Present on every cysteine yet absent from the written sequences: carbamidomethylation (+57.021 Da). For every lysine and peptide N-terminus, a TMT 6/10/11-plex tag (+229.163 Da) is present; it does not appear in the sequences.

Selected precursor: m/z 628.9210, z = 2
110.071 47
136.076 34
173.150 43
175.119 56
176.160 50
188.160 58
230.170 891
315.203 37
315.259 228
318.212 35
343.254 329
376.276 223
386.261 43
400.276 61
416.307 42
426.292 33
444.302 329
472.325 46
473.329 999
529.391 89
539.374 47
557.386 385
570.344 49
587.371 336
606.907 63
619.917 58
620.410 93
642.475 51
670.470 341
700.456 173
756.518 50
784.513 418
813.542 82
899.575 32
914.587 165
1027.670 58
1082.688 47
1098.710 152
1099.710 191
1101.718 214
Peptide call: LTLLNPK 0.80 / LTILNPK 0.20
The I/L forms fit the peaks equally well.
Precursor neutral mass: 1255.827 Da
Annotated peaks under the best match:
tag ion 230.170
a1 315.259
b1 343.254
y1 376.276
a2 416.307
b2-18 426.292
b2 444.302
y2 473.329
a3 529.391
b3-18 539.374
b3 557.386
y3-17 570.344
y3 587.371
precursor-18^2 619.917
precursor-17^2 620.410
a4 642.475
b4 670.470
y4 700.456
a5 756.518
b5 784.513
y5 813.542
y6 914.587

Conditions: Derived from Rattus norvegicus. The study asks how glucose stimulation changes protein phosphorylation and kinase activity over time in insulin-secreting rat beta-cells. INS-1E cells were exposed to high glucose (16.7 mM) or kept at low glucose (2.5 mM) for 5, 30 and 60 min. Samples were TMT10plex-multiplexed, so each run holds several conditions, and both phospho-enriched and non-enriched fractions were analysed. Recorded for this sample: strain: INS-1E; material: cell lysate; medium: Krebs-Ringer bicarbonate HEPES buffer; multiplexed conditions: high glucose 16.7 mM and low glucose 2.5 mM at 5, 30 and 60 min. enzyme=trypsin. Spectra were acquired on LTQ Orbitrap Elite.